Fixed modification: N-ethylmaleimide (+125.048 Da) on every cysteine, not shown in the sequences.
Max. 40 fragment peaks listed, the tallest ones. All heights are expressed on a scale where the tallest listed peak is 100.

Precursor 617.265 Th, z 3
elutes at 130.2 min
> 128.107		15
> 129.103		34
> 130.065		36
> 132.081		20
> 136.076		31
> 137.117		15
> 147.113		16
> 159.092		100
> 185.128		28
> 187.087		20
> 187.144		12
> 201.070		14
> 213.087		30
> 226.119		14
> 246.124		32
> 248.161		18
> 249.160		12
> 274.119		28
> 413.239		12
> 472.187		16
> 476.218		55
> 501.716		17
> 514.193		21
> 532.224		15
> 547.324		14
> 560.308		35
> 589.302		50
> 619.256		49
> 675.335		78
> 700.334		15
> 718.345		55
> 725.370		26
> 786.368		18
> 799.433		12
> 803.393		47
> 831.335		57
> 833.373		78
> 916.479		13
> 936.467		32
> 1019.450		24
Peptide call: DKCFPDWDEICTK, confident
Mods: only the fixed ones; Formula: C82H116N18O27S2; Intensity explained: 53%; Order taken from the database: D1-C3, P5-D6
Annotation: y(1)-H2O 129.103; y(1) 147.113; imm W 159.092; int. PD 213.087; b(2)-H2O 226.119; y(2) 248.161; b(3) 472.187; y(3) 476.218; y(7)-NH3^2 501.716; int. PDWD 514.193; y(4) 589.302; b(4) 619.256; y(5)-H2O 700.334; y(5) 718.345; b(6) 831.335; y(6) 833.373; y(7) 1019.450

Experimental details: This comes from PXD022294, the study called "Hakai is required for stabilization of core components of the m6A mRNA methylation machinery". Sample organism: Drosophila melanogaster. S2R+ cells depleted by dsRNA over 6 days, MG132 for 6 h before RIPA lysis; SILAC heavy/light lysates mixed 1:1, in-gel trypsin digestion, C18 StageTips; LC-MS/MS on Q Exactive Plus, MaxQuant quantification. Recorded for this sample: strain: S2R+; material: cells; silac mix: Hakai knockdown (heavy) vs lacZ control knockdown (light), forward. Cleaved with trypsin. The instrument was Q Exactive Plus, and the fragmentation method was HCD.